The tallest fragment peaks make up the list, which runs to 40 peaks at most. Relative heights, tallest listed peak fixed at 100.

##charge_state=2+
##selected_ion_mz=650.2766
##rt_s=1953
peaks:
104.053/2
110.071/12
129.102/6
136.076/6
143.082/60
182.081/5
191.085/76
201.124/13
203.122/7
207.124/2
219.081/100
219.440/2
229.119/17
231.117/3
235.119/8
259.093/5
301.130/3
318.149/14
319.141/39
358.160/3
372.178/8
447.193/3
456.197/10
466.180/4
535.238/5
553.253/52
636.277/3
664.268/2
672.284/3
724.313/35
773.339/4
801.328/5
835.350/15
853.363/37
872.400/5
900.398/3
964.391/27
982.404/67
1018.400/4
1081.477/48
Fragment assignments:
y1 +Y	182.081
y2 +H	319.141
y3 +H	456.197
y4 +P	553.253
y6 +GN	724.313
y7 +E	853.363
y8 +E	982.404
y9 +V	1081.477
b2 +SM	219.081
b3 +V	318.149
b4 +E	447.193
y2-H2O	301.130
y7-H2O	835.350
b9-NH3	964.391
a2	191.085
internal VE-CO	201.124
internal MV-CO	203.122
internal PH-CO	207.124
internal VE	229.119
internal MV	231.117
internal PH	235.119
internal EE	259.093
internal VEE	358.160
internal PHH	372.178
imm M	104.053
imm H	110.071
imm Y	136.076
Peptide candidates:
  SMVEEGNPHHY (confidence 99%)
Formula: C55H78N16O19S | Calculated mass: 1298.5350 Da | Error: +2.8 ppm | Explained intensity: 85% | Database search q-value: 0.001 | Protein: rRNA-processing protein UTP23 homolog (UTP23, Q9BRU9) | Neutral mass: 1298.539 Da | Residues whose order the peaks leave open: S1-M2, G6-N7

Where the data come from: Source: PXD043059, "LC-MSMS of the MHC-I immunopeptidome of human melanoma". The sample analysed here came from Homo sapiens. Conditions of this sample: extract: MHC class I immunoprecipitated peptides. Take into account that no protease digestion was applied to these peptides. Instrument of acquisition: orbitrap.